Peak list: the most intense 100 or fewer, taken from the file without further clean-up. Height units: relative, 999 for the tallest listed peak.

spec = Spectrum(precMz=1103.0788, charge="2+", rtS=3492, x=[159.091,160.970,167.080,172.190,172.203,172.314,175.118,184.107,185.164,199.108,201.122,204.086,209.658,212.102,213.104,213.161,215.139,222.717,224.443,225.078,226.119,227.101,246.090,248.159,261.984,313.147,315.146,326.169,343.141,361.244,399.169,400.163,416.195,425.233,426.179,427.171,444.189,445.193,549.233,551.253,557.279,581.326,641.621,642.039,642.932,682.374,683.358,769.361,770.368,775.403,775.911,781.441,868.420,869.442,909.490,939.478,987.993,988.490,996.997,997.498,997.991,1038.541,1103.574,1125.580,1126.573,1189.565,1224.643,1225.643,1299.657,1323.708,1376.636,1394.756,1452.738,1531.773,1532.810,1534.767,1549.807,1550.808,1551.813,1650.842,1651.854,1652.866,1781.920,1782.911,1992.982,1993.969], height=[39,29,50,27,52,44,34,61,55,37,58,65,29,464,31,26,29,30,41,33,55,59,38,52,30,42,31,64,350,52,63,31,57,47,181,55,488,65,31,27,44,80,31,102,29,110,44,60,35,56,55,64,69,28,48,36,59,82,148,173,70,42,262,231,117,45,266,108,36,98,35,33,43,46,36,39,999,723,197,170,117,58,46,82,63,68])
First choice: LVPNMTPEVVSEQVTGYLTK
Reliability: almost certain, 99%
Modifications: none
Formula: C98H161N23O32S
Calculated mass: 2204.1399 Da
Precursor mass error: +1.4 ppm
Intensity explained: 74%
Protein: Cytosolic non-specific dipeptidase (CNDP2, A0A8C0LZG9)
Precursor neutral mass: 2204.143 Da
Order taken from the database: L1-V2, P3-M5, G16-Y17, T19-K20
Interpreted peaks: 184.11 = PN-CO internal; 185.16 = a2; 199.11 = TP internal; 201.12 = VT internal; 212.10 = PN internal; 213.10 = PN internal 13C; 213.16 = b2; 215.14 = LT internal; 227.10 = PE internal; 246.09 = NM internal; 248.16 = y2; 326.17 = PEV internal; 343.14 = PNM internal; 361.24 = y3; 444.19 = PNMT internal; 445.19 = PNMT internal 13C; 581.33 = y5; 682.37 = y6; 775.40 = y14 2+; 775.91 = y14 2+ 13C; 781.44 = y7; 909.49 = y8; 987.99 = y18-H2O 2+; 988.49 = y18-NH3 2+; 997.00 = y18 2+; 997.50 = y18 2+ 13C; 997.99 = y18 2+ 13C2; 1038.54 = y9; 1125.58 = y10; 1126.57 = y10 13C; 1224.64 = y11; 1225.64 = y11 13C; 1323.71 = y12; 1452.74 = y13; 1531.77 = y14-H2O; 1549.81 = y14; 1550.81 = y14 13C; 1551.81 = y14 13C2; 1650.84 = y15; 1651.85 = y15 13C; 1652.87 = y15 13C2; 1992.98 = y18; 1993.97 = y18 13C

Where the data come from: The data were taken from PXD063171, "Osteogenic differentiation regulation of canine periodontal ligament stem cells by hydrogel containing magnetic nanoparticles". Organism(s): Canis lupus lupus. Conditions of this sample: material: periodontal ligament stem cells. Digestion enzyme: trypsin. Spectrometer: Q Exactive.